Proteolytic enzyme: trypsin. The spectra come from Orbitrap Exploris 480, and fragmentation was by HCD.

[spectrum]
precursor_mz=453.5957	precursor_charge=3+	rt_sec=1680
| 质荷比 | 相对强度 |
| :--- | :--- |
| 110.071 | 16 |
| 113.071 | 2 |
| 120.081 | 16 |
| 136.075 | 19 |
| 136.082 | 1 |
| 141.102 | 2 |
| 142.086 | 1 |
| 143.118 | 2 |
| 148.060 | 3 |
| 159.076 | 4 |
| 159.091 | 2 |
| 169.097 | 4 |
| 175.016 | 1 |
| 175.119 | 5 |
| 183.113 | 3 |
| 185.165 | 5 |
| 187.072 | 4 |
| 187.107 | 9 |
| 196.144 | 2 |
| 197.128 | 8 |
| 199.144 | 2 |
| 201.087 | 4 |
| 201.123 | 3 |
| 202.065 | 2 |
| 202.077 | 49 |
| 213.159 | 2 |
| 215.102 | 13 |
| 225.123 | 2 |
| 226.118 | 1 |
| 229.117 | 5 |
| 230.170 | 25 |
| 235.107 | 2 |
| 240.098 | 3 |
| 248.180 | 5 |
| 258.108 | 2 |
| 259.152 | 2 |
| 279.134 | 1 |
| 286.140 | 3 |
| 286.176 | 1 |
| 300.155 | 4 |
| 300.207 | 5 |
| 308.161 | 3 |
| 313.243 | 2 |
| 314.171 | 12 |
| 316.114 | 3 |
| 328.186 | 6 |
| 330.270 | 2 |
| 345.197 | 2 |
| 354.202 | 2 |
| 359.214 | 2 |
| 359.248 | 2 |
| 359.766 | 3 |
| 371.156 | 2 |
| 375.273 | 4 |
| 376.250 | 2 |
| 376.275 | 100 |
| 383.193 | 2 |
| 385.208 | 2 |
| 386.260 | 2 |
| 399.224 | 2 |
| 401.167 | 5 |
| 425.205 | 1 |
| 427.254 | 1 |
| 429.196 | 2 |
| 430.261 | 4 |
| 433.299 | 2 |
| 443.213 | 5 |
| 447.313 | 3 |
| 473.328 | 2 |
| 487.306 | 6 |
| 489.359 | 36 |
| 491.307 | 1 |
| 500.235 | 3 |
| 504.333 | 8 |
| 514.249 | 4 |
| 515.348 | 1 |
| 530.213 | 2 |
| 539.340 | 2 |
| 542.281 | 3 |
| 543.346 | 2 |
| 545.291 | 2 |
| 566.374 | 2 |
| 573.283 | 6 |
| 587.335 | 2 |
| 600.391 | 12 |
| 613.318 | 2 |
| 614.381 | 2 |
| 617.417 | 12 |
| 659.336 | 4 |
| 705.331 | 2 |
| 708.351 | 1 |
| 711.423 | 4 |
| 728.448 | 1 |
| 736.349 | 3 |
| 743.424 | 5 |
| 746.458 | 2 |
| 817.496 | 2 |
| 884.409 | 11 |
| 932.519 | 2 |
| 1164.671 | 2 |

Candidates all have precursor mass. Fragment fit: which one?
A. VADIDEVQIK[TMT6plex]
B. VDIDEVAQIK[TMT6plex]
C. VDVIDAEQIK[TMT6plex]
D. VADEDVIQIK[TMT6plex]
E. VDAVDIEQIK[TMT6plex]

Answer: C

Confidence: firm, 99%
Matched peaks: a2 = 187.107 | b2 = 215.102 | tag ion = 230.170 | a3 = 286.176 | int(IDA) = 300.155 | b3 = 314.171 | int(DAE) = 316.114 | int(DVI) = 328.186 | y1-NH3 = 359.248 | y1 = 376.275 | int(VIDA) = 399.224 | b4 = 427.254 | int(IDAE) = 429.196 | int(DVID) = 443.213 | y2 = 489.359 | b5 = 542.281 | y3-NH3 = 600.391 | b6 = 613.318 | y3 = 617.417 | y4-H2O = 728.448 | y4 = 746.458 | y5 = 817.496 | y6 = 932.519